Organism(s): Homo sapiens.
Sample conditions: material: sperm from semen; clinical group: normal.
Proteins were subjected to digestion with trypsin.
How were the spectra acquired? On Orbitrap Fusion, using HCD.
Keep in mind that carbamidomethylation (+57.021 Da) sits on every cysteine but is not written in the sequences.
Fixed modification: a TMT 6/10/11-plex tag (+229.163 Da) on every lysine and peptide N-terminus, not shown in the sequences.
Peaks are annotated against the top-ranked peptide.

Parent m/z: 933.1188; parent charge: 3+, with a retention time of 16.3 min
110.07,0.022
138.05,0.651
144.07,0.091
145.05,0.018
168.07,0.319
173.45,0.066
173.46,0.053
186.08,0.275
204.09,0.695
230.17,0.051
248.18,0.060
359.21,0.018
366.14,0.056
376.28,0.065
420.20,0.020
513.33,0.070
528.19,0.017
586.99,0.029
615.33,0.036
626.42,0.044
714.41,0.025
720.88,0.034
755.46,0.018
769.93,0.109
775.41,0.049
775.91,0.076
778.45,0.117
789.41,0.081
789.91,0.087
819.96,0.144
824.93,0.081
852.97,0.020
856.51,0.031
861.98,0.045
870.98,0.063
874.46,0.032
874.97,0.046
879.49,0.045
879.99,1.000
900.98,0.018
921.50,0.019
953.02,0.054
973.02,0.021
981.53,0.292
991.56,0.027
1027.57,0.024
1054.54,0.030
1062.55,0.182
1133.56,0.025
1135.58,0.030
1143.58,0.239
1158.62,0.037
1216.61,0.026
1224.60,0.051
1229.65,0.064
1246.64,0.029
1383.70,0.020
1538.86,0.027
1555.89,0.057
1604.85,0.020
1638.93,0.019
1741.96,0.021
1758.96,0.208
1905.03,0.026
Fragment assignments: y1 (376.28), y2 (513.33), y3 (626.42), y4 (755.46), y5 (856.51), b1 (359.21), HexNAc fragment (138.05), HexNAc fragment (144.07), HexNAc-2H2O (168.07), HexNAc-H2O (186.08), HexNAc (204.09), HexHexNAc (366.14), Hex2HexNAc (528.19), Y1^3+ (586.99), Y0^2+ (778.45), Y1^2+ (879.99), Y1+Fuc^2+ (953.02), Y2^2+ (981.53), Y3^2+ (1062.55), Y4^2+ (1143.58), Y5^2+ (1224.60), Y0 (1555.89), Y1 (1758.96), Y1+Fuc (1905.03), immonium H (110.07), whole tag (230.17)
Top candidate: ENN(HexNAc3Hex3Fuc1)LTELHK
Reliability: highly likely
Modifications: an N-glycan of composition HexNAc3Hex3Fuc1 on N3 | Formula: C110[13C]8H195N19[15N]2O55 | Calculated mass: 2796.3317 Da | Error: +1.0 ppm | Bond coverage: 6 of 8